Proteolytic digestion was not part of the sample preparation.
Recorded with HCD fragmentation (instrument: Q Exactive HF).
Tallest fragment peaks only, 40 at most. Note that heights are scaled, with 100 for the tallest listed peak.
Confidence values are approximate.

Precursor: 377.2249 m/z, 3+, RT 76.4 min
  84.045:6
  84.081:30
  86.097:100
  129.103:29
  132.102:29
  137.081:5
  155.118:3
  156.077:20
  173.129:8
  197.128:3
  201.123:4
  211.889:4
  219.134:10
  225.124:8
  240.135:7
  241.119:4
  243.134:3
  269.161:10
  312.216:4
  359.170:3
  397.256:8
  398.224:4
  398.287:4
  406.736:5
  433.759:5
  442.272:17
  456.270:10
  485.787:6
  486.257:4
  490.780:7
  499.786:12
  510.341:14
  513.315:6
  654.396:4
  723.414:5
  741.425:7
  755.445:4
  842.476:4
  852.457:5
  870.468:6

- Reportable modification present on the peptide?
  The answer is no.

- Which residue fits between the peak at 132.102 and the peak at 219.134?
  The gap comes to 87.032. The residue that fits is serine (S), residue mass 87.032.

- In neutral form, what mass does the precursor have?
  The value is 1128.653 Da, the product of (m/z − 1.00728) and 3.

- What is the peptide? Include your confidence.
  KELDLRGVSI 99%

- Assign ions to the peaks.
  - 132.102: y1+
- 219.134: y2+
- 486.257: b4+
- 755.445: b6+
- 406.736: b7++
- 456.270: b8++
- 499.786: b9++
- 201.123: y2-H2O+
- 513.315: y5-H2O+
- 741.425: y7-H2O+
- 240.135: b2-H2O+
- 241.119: b2-NH3+
- 398.224: b7-NH3++
- 490.780: b9-H2O++
- 225.124: int(EL-H2O)
- 243.134: int(EL)
- 84.045: E-H2O immonium
- 84.081: K-NH3 immonium
- 86.097: L/I immonium

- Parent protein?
  BTB/POZ domain-containing protein KCTD3 (KCTD3, Q9Y597), residues 81 to 90.

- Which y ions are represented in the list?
  y1 and y2.